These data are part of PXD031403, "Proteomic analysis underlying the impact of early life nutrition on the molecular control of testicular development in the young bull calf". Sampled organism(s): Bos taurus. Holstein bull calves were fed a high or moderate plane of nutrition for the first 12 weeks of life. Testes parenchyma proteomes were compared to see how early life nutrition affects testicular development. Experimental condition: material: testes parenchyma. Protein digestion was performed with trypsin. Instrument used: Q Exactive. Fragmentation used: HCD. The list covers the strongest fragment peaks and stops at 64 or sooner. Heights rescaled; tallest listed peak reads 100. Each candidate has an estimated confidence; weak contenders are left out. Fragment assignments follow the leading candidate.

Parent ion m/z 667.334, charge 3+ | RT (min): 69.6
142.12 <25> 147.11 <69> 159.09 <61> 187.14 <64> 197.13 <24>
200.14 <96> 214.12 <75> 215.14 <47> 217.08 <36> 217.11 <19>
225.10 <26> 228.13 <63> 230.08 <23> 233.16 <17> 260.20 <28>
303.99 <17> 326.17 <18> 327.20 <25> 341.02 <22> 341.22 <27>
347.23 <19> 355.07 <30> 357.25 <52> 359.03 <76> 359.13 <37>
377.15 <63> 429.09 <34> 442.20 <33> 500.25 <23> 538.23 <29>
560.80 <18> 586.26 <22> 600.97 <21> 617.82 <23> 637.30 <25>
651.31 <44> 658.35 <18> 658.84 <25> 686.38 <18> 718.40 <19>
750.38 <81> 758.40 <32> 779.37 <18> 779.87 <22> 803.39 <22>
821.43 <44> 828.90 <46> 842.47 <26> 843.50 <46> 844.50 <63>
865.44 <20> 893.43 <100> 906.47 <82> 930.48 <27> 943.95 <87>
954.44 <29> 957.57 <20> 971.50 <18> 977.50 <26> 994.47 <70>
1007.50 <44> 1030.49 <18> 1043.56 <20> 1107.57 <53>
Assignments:
147.11: y1
187.14: a2
197.13: b2-H2O
215.14: b2
260.20: y2
326.17: b3-H2O
347.23: y3
758.40: y6
779.37: y13 2+
779.87: y13 2+ iso1
828.90: y14 2+
893.43: y15 2+
943.95: y16 2+
Peptide matches:
* ITEVARMDNPDTFYSLK, probability 0.99
Mods: none; Formula: C88H138N22O29S; Explained intensity: 24%; Bond coverage: 8 of 16; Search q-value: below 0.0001; Observed mass: 1998.980 Da
Probably co-isolated: GDWAGVVLSM[Oxidation]ER (2+), giving b3 359.13, y4 538.23, b6 586.26, y5 651.31, y6 750.38, y8 906.47